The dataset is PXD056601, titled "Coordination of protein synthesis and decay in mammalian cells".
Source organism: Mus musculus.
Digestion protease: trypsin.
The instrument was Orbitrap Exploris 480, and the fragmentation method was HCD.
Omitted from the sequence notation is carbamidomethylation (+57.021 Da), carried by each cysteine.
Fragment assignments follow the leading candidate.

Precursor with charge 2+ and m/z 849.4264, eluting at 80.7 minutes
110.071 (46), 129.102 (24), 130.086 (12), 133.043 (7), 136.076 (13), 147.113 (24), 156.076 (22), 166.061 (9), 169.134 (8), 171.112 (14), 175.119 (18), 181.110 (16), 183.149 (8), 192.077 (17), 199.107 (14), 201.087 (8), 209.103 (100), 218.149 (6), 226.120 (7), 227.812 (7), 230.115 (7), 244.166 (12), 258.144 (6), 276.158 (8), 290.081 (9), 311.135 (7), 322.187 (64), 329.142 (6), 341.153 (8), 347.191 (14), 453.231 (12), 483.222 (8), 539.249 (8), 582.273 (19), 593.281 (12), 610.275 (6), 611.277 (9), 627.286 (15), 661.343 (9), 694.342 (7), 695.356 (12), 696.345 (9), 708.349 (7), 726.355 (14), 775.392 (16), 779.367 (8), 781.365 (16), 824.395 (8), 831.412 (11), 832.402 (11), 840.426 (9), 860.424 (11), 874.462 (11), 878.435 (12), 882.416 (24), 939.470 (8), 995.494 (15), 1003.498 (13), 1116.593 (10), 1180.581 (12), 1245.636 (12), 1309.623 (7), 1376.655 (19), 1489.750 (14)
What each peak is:
110.071 → imm. H
129.102 → y1-H2O
130.086 → y1-NH3
147.113 → y1
171.112 → VA internal
181.110 → a2
201.087 → AE internal
209.103 → b2
258.144 → y2-H2O
276.158 → y2
322.187 → b3
347.191 → y3
453.231 → b4
539.249 → b10-NH3²⁺
582.273 → b5
661.343 → y7
695.356 → b6
775.392 → y8
824.395 → b7
840.426 → p-H2O²⁺
874.462 → y9
1003.498 → y10
1116.593 → y11
1245.636 → y12
1376.655 → y13
1489.750 → y14
Possible sequences:
  AHLMEIQ(deam)VNGGTVAEK - 0.99
PTMs: deamidation on Q7
Chemical formula: C72H120N20O25S
Theoretical neutral mass: 1696.8454 Da
Precursor error: -4.2 ppm
Protein: Large ribosomal subunit protein uL3 (Rpl3, P27659)
Location: 178-193
Protein's organism: Mus musculus
Neutral mass: 1696.838 Da